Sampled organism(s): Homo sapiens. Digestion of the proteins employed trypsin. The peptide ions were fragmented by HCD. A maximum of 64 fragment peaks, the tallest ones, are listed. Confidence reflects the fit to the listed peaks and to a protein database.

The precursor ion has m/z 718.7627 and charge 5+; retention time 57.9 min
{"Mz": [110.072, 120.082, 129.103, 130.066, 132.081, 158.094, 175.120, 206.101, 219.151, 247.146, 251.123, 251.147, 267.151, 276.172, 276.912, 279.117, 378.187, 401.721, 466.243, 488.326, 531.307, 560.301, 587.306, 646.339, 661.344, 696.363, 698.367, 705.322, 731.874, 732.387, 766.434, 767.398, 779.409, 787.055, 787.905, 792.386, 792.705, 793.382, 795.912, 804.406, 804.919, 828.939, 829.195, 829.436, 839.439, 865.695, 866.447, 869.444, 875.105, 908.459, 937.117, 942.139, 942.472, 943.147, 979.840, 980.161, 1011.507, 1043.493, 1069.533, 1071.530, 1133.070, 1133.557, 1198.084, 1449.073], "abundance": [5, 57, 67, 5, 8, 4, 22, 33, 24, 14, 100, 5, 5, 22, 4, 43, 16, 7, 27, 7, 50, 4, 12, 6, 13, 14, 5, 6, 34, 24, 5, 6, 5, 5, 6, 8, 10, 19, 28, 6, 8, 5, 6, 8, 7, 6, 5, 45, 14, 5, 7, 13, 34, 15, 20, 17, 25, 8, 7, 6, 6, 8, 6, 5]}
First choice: MFVFKITTTKQQDHFFQAAFLEERDAWVR
Match probability: 0.90
Modified residues: none | Formula: C167H245N43O44S | Calculated mass: 3588.7976 Da | Backbone bonds with an ion: 16 of 28 | Source protein: Pleckstrin (PLEK, P08567) | Protein positions: 66-94 | Observed mass: 3588.777 Da | Residues the ladder does not order: M1-F2, F4-K5, T8-D13, H14-F15, A19-F20, L21-E22, A26-V28
Fragment assignments:
ion	m/z
a2	251.123
immonium F	120.082
y4	531.307
y14^2	869.444
b2	279.117
y12^2	731.874
y23^3 iso1	942.472
y13^2	795.912
y7^2	466.243
y16^2	1011.507
internal FV-CO	219.151
internal FK	276.172
y1	175.120
y24^3	979.840
b3	378.187
y11^2	696.363
internal FV	247.146
y23^3	942.139
y9^2	587.306
y8-NH3	1043.493
internal VFKI	488.326
y6^2	401.721
y5	646.339
y22^3	908.459
immonium H	110.072
b6	766.434
y1-NH3	158.094